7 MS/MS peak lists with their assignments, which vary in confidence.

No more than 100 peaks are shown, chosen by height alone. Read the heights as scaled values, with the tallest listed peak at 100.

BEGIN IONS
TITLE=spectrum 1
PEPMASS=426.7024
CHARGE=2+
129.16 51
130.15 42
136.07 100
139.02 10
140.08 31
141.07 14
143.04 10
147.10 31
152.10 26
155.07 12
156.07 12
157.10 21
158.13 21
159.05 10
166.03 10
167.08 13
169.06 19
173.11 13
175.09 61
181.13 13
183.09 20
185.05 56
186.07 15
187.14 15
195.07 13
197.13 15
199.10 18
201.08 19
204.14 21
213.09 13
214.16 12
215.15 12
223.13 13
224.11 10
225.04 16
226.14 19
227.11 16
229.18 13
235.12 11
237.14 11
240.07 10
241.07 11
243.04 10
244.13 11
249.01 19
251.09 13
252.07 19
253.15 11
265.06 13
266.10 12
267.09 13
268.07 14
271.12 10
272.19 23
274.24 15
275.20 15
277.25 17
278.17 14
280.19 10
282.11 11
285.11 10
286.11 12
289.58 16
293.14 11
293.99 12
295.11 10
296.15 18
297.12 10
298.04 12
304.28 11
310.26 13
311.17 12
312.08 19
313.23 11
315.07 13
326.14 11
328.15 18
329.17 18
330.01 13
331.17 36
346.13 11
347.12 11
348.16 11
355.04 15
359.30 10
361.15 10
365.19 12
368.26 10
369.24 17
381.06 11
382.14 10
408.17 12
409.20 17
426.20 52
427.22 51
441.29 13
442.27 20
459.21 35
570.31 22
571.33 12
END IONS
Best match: LAS[Phospho]TAGPR - 75% or LAST[Phospho]AGPR - 20%
The doubt is over which residue is modified.
Measured neutral mass: 851.390 Da
Peak identities, taking the likeliest candidate:
  175.09 y1
  272.19 y2
  329.17 y3
  185.05 b2
  570.31 y6-H3PO4
  167.08 b2-H2O
  157.10 a2 or y1-H2O

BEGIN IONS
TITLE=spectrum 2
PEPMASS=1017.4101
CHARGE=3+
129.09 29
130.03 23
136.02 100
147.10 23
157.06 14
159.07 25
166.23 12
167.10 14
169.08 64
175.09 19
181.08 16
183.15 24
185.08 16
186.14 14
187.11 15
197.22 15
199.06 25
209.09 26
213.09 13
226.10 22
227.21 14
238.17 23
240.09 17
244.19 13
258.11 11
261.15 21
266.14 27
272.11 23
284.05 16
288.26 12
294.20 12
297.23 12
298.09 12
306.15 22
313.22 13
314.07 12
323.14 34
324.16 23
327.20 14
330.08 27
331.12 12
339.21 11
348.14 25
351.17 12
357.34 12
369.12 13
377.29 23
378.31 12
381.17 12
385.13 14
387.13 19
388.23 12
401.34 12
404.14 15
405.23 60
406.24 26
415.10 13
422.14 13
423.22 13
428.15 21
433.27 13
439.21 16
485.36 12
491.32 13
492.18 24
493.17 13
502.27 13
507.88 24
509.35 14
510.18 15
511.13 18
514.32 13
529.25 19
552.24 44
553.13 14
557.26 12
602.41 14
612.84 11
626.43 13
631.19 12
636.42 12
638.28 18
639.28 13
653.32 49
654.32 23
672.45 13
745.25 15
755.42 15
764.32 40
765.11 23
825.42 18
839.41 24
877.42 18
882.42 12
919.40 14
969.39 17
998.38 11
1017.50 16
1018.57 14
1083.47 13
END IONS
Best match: EPPVSQPAASSDSETS[Phospho]DSDDEWTFGSNK - 20% or EPPVSQPAASSDSETSDS[Phospho]DDEWTFGSNK - 20% or EPPVSQPAAS[Phospho]SDSETSDSDDEWTFGSNK - 15% or EPPVSQPAASS[Phospho]DSETSDSDDEWTFGSNK - 15% or something unlisted - 30%
The doubt is over which residue is modified.
Measured neutral mass: 3049.208 Da
Peak identities, taking the likeliest candidate:
  147.10 y1
  261.15 y2
  348.14 y3
  405.23 y4
  552.24 y5
  653.32 y6
  839.41 y7
  1083.47 y9
  423.22 b4
  510.18 b5
  638.28 b6
  877.42 b9
  129.09 y1-H2O
  209.09 b2-H2O
  306.15 b3-H2O
  159.07 immonium W
  553.13 y5 M+1
  654.32 y6 M+1

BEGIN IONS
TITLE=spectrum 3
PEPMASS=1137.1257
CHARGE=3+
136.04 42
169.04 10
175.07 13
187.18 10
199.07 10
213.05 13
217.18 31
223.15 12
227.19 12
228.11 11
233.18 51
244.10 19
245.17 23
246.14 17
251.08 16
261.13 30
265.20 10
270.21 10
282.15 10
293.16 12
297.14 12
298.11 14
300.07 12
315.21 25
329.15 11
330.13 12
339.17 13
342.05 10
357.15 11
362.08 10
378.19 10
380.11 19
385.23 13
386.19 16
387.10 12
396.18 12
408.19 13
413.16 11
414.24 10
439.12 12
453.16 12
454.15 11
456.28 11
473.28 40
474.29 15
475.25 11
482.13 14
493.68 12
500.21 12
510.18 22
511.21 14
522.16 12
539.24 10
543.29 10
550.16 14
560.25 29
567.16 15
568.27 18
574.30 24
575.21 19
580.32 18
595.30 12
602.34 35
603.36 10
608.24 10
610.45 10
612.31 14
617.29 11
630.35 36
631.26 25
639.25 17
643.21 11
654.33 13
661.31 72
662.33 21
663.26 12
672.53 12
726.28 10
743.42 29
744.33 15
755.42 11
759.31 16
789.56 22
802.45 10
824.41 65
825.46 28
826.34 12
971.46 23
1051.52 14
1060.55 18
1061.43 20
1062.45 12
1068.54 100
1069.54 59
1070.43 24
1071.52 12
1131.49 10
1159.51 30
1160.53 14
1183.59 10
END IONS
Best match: YESLHISDDVFGESGPDS[Phospho]GGNPFYSTSAAS[Phospho]R - 55% or YESLHISDDVFGES[Phospho]GPDSGGNPFYSTSAAS[Phospho]R - 35%
The doubt is over which residue is modified.
From protein: PiggyBac transposable element-derived protein 5 (Pgbd5, D3YZI9) | Measured neutral mass: 3408.355 Da
Peak identities, taking the likeliest candidate:
  175.07 y1
  342.05 y2
  413.16 y3
  759.31 y7
  293.16 b2
  380.11 b3
  630.35 b5
  743.42 b6
  1060.55 b9
  1159.51 b10
  580.32 b10++
  244.10 y2-H3PO4
  315.21 y3-H3PO4
  386.19 y4-H3PO4
  574.30 y6-H3PO4
  661.31 y7-H3PO4
  824.41 y8-H3PO4
  971.46 y9-H3PO4
  1068.54 y10-H3PO4
  612.31 b5-H2O
  265.20 a2
  602.34 a5
  473.28 y5-H3PO4 or b8++
  136.04 immonium Y
  662.33 y7-H3PO4 M+1
  744.33 b6 M+1
  825.46 y8-H3PO4 M+1
  1160.53 b10 M+1

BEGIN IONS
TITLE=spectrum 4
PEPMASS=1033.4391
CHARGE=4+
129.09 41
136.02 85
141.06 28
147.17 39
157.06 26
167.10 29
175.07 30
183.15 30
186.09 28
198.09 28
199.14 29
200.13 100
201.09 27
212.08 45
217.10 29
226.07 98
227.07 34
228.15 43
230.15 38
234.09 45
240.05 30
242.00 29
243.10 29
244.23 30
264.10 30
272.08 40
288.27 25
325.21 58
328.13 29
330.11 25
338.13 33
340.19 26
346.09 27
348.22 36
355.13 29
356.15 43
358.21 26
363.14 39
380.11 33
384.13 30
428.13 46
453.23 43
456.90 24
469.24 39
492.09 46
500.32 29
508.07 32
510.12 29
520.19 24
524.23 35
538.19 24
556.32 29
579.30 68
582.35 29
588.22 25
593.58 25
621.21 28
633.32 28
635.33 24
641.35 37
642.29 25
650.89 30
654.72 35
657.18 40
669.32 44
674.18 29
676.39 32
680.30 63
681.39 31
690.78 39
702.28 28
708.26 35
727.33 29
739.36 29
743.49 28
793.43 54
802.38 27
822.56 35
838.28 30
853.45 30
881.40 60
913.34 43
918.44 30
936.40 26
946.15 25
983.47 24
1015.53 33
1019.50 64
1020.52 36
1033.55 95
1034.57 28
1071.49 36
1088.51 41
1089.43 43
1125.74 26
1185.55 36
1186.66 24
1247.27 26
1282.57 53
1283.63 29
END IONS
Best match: no reliable match
Measured neutral mass: 4129.727 Da

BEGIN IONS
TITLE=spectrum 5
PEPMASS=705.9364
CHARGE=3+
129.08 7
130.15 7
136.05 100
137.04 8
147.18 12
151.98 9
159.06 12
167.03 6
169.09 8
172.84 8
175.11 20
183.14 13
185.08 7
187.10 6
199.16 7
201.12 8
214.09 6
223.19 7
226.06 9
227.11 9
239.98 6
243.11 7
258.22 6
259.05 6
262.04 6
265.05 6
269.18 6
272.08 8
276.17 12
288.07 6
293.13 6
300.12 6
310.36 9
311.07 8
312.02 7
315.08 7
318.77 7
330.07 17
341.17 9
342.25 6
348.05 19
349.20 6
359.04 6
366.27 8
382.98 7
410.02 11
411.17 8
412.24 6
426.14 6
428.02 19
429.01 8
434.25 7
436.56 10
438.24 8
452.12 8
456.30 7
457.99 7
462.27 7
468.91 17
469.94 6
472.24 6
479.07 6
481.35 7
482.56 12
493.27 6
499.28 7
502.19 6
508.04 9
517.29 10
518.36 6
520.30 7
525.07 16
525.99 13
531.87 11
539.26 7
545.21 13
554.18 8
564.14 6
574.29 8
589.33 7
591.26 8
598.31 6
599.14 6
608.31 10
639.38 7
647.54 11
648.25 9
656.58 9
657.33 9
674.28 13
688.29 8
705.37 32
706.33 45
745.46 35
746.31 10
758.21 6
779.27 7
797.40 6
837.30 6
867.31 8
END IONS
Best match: none found
Measured neutral mass: 2114.787 Da

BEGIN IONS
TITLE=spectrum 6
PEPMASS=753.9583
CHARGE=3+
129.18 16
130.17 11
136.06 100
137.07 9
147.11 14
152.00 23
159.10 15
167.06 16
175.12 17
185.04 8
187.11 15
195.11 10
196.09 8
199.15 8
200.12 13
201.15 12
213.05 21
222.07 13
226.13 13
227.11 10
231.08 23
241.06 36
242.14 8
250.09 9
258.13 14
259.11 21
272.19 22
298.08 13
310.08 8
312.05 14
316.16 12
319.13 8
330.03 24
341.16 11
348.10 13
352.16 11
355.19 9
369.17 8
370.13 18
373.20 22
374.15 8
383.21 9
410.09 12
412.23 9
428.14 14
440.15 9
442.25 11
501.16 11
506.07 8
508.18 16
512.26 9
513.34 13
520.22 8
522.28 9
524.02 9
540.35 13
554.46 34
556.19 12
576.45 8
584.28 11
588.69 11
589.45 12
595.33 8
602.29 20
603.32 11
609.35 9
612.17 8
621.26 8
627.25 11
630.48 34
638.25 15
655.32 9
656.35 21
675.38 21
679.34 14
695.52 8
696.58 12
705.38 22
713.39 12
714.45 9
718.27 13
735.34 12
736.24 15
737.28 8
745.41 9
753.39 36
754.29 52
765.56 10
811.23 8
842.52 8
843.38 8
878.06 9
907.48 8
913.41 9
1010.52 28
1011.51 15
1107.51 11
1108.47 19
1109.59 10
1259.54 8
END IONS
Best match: EEEEGAAATS[Phospho]PPAEEAAS[Phospho]PEK - 85% or EEEEGAAAT[Phospho]SPPAEEAAS[Phospho]PEK - 15%
The doubt is over which residue is modified.
Precursor error: +1.1 ppm | Explained intensity: 25% | Bond coverage: 5 of 20 | From protein: Neurofilament heavy polypeptide (Nefh, P19246) | Measured neutral mass: 2258.853 Da
Peak identities, taking the likeliest candidate:
  147.11 y1
  373.20 y3
  540.35 y4
  811.23 y7
  1108.47 y10
  258.13 y2-H2O
  355.19 y3-H2O
  442.25 y4-H3PO4
  513.34 y5-H3PO4
  584.28 y6-H3PO4
  713.39 y7-H3PO4
  913.41 y9-H3PO4
  1010.52 y10-H3PO4
  1107.51 y11-H3PO4
  241.06 b2-H2O
  370.13 b3-H2O
  556.19 b5-H2O
  627.25 b6-H2O
  576.45 b12-H3PO4++
  612.17 b13-H3PO4++
  231.08 a2
  554.46 y11-H3PO4++ or y10++
  374.15 y3 M+1
  1109.59 y10 M+1

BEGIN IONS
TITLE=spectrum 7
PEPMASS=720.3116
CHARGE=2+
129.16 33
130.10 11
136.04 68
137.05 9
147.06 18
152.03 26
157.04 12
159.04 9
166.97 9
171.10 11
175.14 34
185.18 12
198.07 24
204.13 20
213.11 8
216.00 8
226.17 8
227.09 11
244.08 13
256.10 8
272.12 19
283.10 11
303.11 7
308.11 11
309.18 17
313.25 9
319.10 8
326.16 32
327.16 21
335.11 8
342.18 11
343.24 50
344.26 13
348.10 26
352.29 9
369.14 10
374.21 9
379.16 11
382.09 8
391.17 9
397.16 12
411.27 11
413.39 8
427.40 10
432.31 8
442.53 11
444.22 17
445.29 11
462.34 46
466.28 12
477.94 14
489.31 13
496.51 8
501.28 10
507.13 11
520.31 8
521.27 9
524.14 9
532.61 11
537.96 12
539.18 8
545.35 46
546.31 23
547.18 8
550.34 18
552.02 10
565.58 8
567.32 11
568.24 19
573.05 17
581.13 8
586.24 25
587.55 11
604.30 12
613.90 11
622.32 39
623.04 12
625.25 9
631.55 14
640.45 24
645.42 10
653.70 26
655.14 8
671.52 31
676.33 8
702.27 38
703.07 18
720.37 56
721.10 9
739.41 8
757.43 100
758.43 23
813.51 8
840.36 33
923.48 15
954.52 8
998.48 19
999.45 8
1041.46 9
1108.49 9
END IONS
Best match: QSQGTT[Phospho]PDTTPAR - 95% or QSQGT[Phospho]TPDTTPAR - 5%
The doubt is over which residue is modified.
Precursor error: -0.2 ppm | Explained intensity: 27% | Bond coverage: 7 of 12 | From protein: Ankyrin-2 (Ank2, Q8C8R3) | Measured neutral mass: 1438.609 Da
Peak identities, taking the likeliest candidate:
  175.14 y1
  343.24 y3
  444.22 y4
  545.35 y5
  757.43 y7
  520.31 y9++
  216.00 b2
  157.04 y1-H2O
  840.36 y8-H3PO4
  998.48 y10-H3PO4
  198.07 b2-H2O
  326.16 b3-H2O
  655.14 a6
  671.52 precursor-H3PO4++
  758.43 y7 M+1

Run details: organism=Mus musculus. These spectra were measured on Orbitrap Fusion Lumos. Fragment masses are of low resolution, good to about 0.5 m/z.